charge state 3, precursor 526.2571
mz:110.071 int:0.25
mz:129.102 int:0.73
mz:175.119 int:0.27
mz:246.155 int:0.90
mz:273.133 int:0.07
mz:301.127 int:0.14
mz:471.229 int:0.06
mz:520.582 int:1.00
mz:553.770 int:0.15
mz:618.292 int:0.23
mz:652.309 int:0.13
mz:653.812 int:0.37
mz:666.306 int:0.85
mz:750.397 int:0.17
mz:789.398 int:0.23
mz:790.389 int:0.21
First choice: NRAEFANNREEAR
Match probability: 0.90
Molecular formula: C63H101N25O23 | Intensity explained: 67% | Backbone bonds with an ion: 5 of 12 | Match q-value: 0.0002 | Taxon: Pseudomonas putida | Observed mass: 1575.749 Da | Stretches of unproven order: N1-R2, A3-E4, A6-E11
Peak assignments:
mz:110.071 int:0.25 = none
mz:129.102 int:0.73 = none
mz:175.119 int:0.27 = y1
mz:246.155 int:0.90 = y2
mz:273.133 int:0.07 = none
mz:301.127 int:0.14 = none
mz:471.229 int:0.06 = b4
mz:520.582 int:1.00 = precursor-NH3^3
mz:553.770 int:0.15 = y9^2
mz:618.292 int:0.23 = b5
mz:652.309 int:0.13 = none
mz:653.812 int:0.37 = y11^2
mz:666.306 int:0.85 = b11^2
mz:750.397 int:0.17 = none
mz:789.398 int:0.23 = none
mz:790.389 int:0.21 = none

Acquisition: Source organism: Pseudomonas putida KT2440. Recorded for this sample: strain: PaW85 (KT2440 isogenic); material: whole cells; genotype: truA deletion; medium: M9 glucose + casamino acids; time: mid-log phase. The proteins were cleaved with trypsin. Instrument for these spectra: LTQ Orbitrap XL.